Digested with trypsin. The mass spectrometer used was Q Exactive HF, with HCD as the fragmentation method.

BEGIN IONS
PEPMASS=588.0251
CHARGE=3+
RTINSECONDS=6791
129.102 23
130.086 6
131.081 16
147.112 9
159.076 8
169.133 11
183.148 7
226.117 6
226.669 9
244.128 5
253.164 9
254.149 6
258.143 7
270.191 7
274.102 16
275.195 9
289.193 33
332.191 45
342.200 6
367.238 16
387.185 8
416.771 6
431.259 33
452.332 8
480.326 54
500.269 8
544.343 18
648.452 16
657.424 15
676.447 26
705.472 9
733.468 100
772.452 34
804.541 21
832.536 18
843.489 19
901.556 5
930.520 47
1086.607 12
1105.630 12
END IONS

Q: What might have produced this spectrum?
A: LRPIPVGVSADLLVGQK 99%

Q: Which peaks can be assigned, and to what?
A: [(129.102, "y1-H2O"), (130.086, "y1-NH3"), (131.081, "internal-SA-CO"), (147.112, "y1"), (159.076, "internal-SA"), (226.117, "internal-GVS-H2O"), (244.128, "internal-GVS"), (253.164, "b2-NH3"), (254.149, "internal-PVG"), (258.143, "y2-NH3"), (270.191, "b2"), (274.102, "internal-SAD"), (289.193, "b5++"), (332.191, "y3"), (342.200, "internal-DLL"), (367.238, "b7++"), (387.185, "internal-SADL"), (416.771, "b8++"), (431.259, "y4"), (452.332, "a4"), (480.326, "b4"), (544.343, "y5"), (648.452, "a6"), (657.424, "y6"), (676.447, "b6"), (705.472, "a7"), (733.468, "b7"), (772.452, "y7"), (804.541, "a8"), (832.536, "b8"), (843.489, "y8"), (901.556, "b9-H2O"), (930.520, "y9"), (1086.607, "y11"), (1105.630, "b11")]

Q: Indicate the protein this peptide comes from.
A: Protease Do-like 1, chloroplastic (DEGP1, O22609, Arabidopsis thaliana), residues 216 to 232; the same sequence is also encoded elsewhere (other genes: 1).

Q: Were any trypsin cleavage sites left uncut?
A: Count: 0.

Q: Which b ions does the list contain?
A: b2, b4, b5, b6, b7, b8 and b11.

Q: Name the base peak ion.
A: m/z 733.468 is b7: the first 7 residues (LRPIPVG), charge 1+.